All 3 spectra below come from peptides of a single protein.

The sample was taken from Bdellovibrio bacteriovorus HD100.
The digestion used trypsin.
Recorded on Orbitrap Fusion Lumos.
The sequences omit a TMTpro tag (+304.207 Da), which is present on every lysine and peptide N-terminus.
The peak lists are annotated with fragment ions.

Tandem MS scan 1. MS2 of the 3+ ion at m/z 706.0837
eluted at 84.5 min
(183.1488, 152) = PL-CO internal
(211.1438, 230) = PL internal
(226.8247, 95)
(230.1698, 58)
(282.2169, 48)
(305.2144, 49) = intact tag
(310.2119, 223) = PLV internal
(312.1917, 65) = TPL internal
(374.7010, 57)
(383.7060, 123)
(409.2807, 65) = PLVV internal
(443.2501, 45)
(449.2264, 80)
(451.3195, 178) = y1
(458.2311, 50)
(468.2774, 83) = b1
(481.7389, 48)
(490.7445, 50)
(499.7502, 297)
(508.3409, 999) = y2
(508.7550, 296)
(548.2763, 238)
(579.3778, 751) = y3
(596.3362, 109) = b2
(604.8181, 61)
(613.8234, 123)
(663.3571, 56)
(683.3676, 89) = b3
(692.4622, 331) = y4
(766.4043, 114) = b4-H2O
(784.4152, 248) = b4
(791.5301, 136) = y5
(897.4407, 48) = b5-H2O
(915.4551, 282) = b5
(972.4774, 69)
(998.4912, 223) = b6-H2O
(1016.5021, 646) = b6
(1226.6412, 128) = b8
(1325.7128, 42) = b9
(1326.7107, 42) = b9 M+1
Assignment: YQSTMTPLVVIAGK
Confidence in the match: near certain
Alternative assignments: none found

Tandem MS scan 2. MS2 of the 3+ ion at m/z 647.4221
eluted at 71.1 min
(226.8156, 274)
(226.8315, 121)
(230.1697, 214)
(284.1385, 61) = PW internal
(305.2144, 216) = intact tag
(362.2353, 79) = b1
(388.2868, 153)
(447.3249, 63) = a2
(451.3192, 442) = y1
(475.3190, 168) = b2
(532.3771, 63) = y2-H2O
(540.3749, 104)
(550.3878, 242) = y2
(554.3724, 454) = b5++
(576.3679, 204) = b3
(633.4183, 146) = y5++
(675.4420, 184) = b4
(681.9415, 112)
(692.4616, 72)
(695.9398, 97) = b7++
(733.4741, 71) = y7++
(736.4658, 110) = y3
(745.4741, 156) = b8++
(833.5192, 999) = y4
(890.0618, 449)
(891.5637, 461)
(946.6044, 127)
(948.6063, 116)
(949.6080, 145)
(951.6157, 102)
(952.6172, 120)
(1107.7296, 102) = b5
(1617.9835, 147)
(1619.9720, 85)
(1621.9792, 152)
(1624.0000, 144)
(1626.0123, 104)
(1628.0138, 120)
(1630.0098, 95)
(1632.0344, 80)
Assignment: GLTVKPWVK
Confidence in the match: near certain
Alternative assignments: none found

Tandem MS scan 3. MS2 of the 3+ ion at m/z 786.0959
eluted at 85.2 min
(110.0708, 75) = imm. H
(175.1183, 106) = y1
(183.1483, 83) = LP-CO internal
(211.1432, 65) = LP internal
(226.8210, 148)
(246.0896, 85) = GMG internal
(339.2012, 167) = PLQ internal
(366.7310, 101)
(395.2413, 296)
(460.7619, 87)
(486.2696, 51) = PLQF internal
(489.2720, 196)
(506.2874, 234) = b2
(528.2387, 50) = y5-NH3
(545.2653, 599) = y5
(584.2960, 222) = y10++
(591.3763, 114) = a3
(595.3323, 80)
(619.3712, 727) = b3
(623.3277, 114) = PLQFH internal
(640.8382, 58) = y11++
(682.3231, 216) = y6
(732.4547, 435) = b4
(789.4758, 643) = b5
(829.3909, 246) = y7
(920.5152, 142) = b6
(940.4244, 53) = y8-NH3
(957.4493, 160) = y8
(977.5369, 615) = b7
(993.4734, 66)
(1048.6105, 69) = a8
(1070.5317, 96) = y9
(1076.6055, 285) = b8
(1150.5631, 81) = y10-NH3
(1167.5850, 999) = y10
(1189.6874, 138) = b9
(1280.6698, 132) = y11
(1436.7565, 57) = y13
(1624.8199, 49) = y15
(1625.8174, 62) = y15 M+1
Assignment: SNLIGMGVLPLQFHPGTDR
Confidence in the match: near certain
Alternative assignments: none found

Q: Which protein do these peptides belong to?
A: Aconitate hydratase (acnA, Q6MIH9).

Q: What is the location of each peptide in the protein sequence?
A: GLTVKPWVK (461-469), YQSTMTPLVVIAGK (760-773), SNLIGMGVLPLQFHPGTDR (807-825).

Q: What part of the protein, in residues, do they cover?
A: They cover 42 of 894 residues (5%).